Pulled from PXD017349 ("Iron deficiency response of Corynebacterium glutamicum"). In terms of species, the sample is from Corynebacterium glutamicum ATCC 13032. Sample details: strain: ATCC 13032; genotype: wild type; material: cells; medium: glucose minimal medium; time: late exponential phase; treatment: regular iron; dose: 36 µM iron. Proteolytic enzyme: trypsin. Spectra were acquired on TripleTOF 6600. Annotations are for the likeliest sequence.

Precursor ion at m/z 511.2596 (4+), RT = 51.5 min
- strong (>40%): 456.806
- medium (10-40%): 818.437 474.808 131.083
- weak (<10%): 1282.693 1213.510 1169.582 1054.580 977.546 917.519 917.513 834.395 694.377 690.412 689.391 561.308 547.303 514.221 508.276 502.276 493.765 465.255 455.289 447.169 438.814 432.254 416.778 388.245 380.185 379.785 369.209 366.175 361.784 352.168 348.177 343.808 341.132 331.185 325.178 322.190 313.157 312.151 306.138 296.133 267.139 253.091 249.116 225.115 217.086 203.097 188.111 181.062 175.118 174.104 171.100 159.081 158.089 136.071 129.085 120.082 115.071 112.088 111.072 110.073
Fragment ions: 175.118: y1 +R | 432.254: y4 +TGV | 561.308: y5 +E | 689.391: y6 +K | 818.437: y7 +E | 917.513: y8 +V | 1054.580: y9 +H | 1169.582: y10 +D | 1282.693: y11 +L | 129.085: y2-NH3^2 | 131.083: a2 | 110.073: H immonium | 112.088: R-NH3 immonium
Sequence: SATNSEAVLDHVEKETGVR
Estimated probability: 0.99
Could also be: -
Molecular formula: C84H140N26O33; Calculated mass: 2041.0076 Da; From protein: Exopolyphosphatase (Cgl0408, Q8NT99); Position in protein: 85-103; Taxon: Corynebacterium glutamicum; Measured neutral mass: 2041.009 Da; Stretches of unproven order: S1-V8, T16-V18